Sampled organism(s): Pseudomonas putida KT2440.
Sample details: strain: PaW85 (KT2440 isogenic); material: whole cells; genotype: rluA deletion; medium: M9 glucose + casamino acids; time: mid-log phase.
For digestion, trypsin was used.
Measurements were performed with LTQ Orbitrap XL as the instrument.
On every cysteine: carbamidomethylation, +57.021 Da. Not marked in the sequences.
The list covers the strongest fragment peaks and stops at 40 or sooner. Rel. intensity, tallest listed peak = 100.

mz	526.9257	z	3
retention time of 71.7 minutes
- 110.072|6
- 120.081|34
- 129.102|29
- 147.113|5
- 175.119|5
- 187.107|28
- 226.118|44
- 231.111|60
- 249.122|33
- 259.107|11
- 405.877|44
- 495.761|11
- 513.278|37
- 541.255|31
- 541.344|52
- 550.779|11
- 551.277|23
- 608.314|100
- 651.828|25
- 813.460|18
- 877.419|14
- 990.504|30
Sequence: EFSPQLDETQKEK (high, 90%)
Calculated mass: 1577.7573 Da
Precursor mass error: -1.3 ppm
Bond coverage: 5 of 12
Protein's organism: Pseudomonas putida
Residues whose order the peaks leave open: E1-F2, P4-Q5, D7-E12
Peak assignments:
- y10++, 608.31
- y10+++, 405.88
- int(PQ), 226.12
- immonium F, 120.08
- a2, 249.12
- y8, 990.50
- y1-H2O, 129.10
- y11++, 651.83
- y9-NH3++, 551.28
- y7, 877.42
- y9-H2O++, 550.78
- b2-H2O, 259.11
- y8++, 495.76
- y1, 147.11